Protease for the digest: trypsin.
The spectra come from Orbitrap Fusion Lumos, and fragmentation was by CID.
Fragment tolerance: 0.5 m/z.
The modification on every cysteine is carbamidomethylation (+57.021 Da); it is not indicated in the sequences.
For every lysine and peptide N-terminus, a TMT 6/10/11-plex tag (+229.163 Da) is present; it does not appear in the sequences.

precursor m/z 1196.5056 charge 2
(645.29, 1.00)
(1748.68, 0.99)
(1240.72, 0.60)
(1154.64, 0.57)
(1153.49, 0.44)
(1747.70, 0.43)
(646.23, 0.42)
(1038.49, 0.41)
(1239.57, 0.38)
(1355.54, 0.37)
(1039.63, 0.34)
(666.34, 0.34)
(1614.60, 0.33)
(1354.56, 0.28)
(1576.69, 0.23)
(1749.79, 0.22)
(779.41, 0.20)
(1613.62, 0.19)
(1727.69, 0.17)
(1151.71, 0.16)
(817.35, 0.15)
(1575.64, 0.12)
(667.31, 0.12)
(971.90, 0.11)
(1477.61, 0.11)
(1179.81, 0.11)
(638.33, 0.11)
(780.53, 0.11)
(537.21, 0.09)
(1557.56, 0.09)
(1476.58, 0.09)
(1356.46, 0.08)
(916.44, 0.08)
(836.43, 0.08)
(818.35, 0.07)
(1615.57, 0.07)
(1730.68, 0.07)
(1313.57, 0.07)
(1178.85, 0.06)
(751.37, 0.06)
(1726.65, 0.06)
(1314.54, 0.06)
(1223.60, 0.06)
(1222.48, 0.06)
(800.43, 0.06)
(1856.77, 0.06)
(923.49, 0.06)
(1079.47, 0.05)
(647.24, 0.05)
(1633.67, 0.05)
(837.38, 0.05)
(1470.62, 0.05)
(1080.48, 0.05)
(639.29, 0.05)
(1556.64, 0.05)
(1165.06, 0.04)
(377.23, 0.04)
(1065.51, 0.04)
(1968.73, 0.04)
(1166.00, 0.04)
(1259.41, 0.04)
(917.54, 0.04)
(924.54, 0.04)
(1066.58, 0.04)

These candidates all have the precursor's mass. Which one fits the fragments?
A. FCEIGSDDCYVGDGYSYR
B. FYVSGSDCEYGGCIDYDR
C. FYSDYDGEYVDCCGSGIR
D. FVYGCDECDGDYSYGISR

(A)
The matched b and y ions number 21 for A, 2 for B, 2 for C and 4 for D.

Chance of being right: 0.99
Ion assignments:
- 645.29: y5
- 817.35: y7
- 916.44: y8
- 1079.47: y9
- 1239.57: y10
- 1354.56: y11
- 1556.64: y13
- 1613.62: y14
- 1726.65: y15
- 377.23: b1
- 537.21: b2
- 666.34: b3
- 779.41: b4
- 836.43: b5
- 923.49: b6
- 1038.49: b7
- 1153.49: b8
- 1313.57: b9
- 1476.58: b10
- 1575.64: b11
- 1747.70: b13
- 800.43: y7-NH3
- 1222.48: y10-NH3
- 1557.56: b11-H2O
- 1614.60: b12-H2O
- 1730.68: b13-NH3
- 638.33: a3
- 751.37: a4
- 646.23: y5+i
- 667.31: b3+i
- 780.53: b4+i
- 837.38: b5+i
- 917.54: y8+i
- 924.54: b6+i
- 1080.48: y9+i
- 1314.54: b9+i
- 1615.57: b12-H2O+i